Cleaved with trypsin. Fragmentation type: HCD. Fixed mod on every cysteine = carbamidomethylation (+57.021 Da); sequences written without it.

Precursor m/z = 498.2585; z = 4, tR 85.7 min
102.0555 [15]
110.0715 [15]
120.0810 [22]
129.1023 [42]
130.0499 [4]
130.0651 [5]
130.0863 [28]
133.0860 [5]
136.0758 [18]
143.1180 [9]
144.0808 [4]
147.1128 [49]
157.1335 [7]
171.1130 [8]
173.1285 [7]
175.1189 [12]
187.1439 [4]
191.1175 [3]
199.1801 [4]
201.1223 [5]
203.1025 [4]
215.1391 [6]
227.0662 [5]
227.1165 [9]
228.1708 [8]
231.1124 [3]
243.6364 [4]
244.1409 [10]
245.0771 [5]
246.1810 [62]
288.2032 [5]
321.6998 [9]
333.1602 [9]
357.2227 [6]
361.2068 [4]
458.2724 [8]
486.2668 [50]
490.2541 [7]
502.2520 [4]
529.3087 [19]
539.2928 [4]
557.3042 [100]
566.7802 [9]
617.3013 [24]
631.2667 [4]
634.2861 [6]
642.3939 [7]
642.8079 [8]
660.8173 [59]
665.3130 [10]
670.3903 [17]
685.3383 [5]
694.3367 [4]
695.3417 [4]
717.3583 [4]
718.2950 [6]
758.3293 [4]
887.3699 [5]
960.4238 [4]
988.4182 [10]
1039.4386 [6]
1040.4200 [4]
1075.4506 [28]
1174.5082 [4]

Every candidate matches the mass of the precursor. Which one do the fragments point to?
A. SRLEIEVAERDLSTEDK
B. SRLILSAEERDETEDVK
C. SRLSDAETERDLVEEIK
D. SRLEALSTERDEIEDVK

Answer: D
Match counts for b and y ions: 6 for A, 6 for B, 3 for C and 16 for D.

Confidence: secure, 99%
Peaks accounted for: 102.0555 immonium E; 129.1023 y1-H2O; 130.0863 y1-NH3; 147.1128 y1; 173.1285 int. LS-CO; 201.1223 int. LS; 227.0662 int. DE-H2O; 227.1165 b2-NH3; 228.1708 y2-H2O; 243.6364 b4++; 244.1409 b2; 245.0771 int. DE; 246.1810 y2; 357.2227 b3; 361.2068 y3; 458.2724 a4; 486.2668 b4; 490.2541 y4; 502.2520 y8++; 529.3087 a5; 539.2928 b5-H2O; 557.3042 b5; 566.7802 y9++; 617.3013 y10++; 642.3939 a6; 660.8173 y11++; 670.3903 b6; 685.3383 b12-H2O++; 694.3367 b12++; 717.3583 y12++